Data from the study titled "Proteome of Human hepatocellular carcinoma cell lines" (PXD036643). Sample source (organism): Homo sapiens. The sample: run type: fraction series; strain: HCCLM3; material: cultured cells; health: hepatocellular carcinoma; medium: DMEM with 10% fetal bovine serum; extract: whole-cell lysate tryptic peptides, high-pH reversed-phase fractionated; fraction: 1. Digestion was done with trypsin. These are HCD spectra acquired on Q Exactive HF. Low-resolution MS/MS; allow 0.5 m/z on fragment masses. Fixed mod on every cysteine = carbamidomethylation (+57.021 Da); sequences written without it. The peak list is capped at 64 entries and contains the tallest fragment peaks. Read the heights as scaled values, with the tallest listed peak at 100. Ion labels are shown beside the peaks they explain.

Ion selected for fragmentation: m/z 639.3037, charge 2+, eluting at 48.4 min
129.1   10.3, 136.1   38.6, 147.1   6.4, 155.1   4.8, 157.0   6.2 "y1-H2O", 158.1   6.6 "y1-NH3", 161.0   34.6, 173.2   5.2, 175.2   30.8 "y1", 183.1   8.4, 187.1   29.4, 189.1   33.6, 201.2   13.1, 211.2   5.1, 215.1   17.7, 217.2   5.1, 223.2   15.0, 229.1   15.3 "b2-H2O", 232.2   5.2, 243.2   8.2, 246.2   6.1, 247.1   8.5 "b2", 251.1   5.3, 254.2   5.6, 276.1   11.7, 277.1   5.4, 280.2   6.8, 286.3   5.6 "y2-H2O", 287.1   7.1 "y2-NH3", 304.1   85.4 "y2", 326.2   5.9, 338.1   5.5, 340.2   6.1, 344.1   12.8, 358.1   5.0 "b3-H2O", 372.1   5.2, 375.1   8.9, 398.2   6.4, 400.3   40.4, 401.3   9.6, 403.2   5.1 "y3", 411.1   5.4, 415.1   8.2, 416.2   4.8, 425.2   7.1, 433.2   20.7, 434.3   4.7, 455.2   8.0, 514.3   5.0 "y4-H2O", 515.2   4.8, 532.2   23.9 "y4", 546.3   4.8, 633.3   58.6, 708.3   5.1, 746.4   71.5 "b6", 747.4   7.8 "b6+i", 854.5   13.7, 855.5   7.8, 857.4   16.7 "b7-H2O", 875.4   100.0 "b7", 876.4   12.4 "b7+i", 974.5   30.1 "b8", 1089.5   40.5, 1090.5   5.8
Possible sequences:
1. M[+15.9949]VELEQEVER	95%
Modified residues: oxidation on M1
Chemical formula: C52H88N14O21S
Calculated mass: 1276.5969 Da
Intensity explained: 43%
Bond coverage: 5 of 9
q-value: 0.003
Taxon: Homo sapiens
Measured neutral mass: 1276.593 Da
Order not shown by the fragments: M1-V2, E3-Q6